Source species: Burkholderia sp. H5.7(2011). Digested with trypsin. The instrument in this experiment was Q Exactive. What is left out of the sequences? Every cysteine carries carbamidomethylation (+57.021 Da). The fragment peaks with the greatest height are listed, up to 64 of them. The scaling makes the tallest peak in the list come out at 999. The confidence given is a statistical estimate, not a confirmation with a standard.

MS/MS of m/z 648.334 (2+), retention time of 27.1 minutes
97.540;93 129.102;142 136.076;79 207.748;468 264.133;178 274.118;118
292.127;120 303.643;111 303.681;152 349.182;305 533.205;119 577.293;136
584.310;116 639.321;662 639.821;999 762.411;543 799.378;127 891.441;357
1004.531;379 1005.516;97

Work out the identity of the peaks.
639.82 = prec-NH3++; 639.32 = prec-H2O++; 762.41 = y7; 1004.53 = y9; 891.44 = y8; 349.18 = y3; 264.13 = a2; 577.29 = y5; 292.13 = b2; 274.12 = b2-H2O; 584.31 = y10++; 136.08 = immonium Y

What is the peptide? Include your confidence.
QYLEGKIDSSR
Posterior probability: 99%

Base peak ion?
The ion prec-NH3++ accounts for m/z 639.821: the whole peptide after loss of ammonia.

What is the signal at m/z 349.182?
m/z 349.182 is identified as y3, representing the last 3 residues (SSR), charge 1+.

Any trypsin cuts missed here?
1, located after K6.